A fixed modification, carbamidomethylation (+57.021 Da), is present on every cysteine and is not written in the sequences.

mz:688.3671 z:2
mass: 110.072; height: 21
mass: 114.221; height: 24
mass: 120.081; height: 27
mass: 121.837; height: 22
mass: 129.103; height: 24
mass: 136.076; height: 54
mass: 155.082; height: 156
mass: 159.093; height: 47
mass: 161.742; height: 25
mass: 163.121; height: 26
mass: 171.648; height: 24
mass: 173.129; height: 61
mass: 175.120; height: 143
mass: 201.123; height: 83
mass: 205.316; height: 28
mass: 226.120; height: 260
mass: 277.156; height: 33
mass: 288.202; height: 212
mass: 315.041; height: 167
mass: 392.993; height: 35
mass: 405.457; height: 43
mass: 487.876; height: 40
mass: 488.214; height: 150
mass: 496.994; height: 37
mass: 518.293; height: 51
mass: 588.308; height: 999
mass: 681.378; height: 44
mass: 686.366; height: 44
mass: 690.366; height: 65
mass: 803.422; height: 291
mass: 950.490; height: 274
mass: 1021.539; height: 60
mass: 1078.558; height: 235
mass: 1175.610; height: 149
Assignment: ISPGAFN[Deamidated]GLTELR [0.99]
Modifications: deamidation on N7 | Monoisotopic mass: 1374.7143 Da | Mass error: +3.9 ppm | Explained intensity: 80% | Source protein: Leucine-rich repeat-containing protein 15 (LRRC15, Q8TF66) | Protein positions: 332-344
Matched peaks:
y11^2: 588.31
y7: 803.42
y8: 950.49
internal-PGA: 226.12
y10: 1078.56
y2: 288.20
internal-PG: 155.08
internal-PGAFN[Deamidated]: 488.21
y11: 1175.61
y1: 175.12
b2: 201.12
a2: 173.13
y9: 1021.54
y4: 518.29
immonium F: 120.08

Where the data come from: This one is from Homo sapiens. How were the ions fragmented? By HCD.